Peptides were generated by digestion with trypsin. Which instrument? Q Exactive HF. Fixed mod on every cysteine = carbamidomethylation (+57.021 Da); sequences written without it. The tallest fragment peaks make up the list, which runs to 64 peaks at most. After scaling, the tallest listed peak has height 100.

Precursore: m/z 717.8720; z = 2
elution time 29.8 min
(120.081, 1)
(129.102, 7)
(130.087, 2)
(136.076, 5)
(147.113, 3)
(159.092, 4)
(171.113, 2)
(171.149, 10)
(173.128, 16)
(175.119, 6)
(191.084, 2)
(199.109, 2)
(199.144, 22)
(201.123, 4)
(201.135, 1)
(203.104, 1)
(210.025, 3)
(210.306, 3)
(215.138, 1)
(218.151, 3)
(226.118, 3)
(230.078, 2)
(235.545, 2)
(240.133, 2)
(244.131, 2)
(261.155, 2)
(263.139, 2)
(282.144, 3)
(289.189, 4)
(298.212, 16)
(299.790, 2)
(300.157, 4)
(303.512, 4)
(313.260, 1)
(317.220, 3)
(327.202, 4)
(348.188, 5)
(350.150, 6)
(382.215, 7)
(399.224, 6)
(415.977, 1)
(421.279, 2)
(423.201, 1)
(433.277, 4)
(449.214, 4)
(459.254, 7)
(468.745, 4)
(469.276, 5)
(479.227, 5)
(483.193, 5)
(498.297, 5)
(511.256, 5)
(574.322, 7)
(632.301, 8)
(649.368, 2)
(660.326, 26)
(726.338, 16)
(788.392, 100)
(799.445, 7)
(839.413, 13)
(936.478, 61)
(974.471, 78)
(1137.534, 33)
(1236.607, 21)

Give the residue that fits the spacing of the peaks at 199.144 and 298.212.
Observed difference: 99.068. Matching residue: valine (V). Residue mass: 99.068.

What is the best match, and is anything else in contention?
VVVYWGAGNEAAAK
P(correct): 99%

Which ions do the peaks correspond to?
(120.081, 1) n/a
(129.102, 7) y(1)-H2O
(130.087, 2) y(1)-NH3
(136.076, 5) Imm-Y
(147.113, 3) y(1)
(159.092, 4) Imm-W
(171.113, 2) n/a
(171.149, 10) a(2)
(173.128, 16) n/a
(175.119, 6) n/a
(191.084, 2) n/a
(199.109, 2) n/a
(199.144, 22) b(2)
(201.123, 4) y(2)-NH3
(201.135, 1) n/a
(203.104, 1) n/a
(210.025, 3) n/a
(210.306, 3) n/a
(215.138, 1) n/a
(218.151, 3) y(2)
(226.118, 3) n/a
(230.078, 2) n/a
(235.545, 2) n/a
(240.133, 2) n/a
(244.131, 2) n/a
(261.155, 2) n/a
(263.139, 2) internal VY
(282.144, 3) n/a
(289.189, 4) y(3)
(298.212, 16) b(3)
(299.790, 2) n/a
(300.157, 4) n/a
(303.512, 4) n/a
(313.260, 1) n/a
(317.220, 3) n/a
(327.202, 4) n/a
(348.188, 5) n/a
(350.150, 6) internal YW
(382.215, 7) n/a
(399.224, 6) n/a
(415.977, 1) n/a
(421.279, 2) n/a
(423.201, 1) n/a
(433.277, 4) n/a
(449.214, 4) n/a
(459.254, 7) n/a
(468.745, 4) n/a
(469.276, 5) n/a
(479.227, 5) y(10)-NH3^2
(483.193, 5) n/a
(498.297, 5) n/a
(511.256, 5) n/a
(574.322, 7) n/a
(632.301, 8) n/a
(649.368, 2) n/a
(660.326, 26) y(7)
(726.338, 16) n/a
(788.392, 100) y(9)
(799.445, 7) n/a
(839.413, 13) n/a
(936.478, 61) n/a
(974.471, 78) y(10)
(1137.534, 33) y(11)
(1236.607, 21) y(12)

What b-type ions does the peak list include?
b2 and b3.

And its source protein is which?
Long-chain-fatty-acid--CoA ligase (CHLRE_13g566650v5, A0A2K3CZB0), residues 179 to 192.

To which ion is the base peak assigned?
What appears at m/z 788.392 is y(9), namely the last 9 residues (GAGNEAAAK), charge 1+.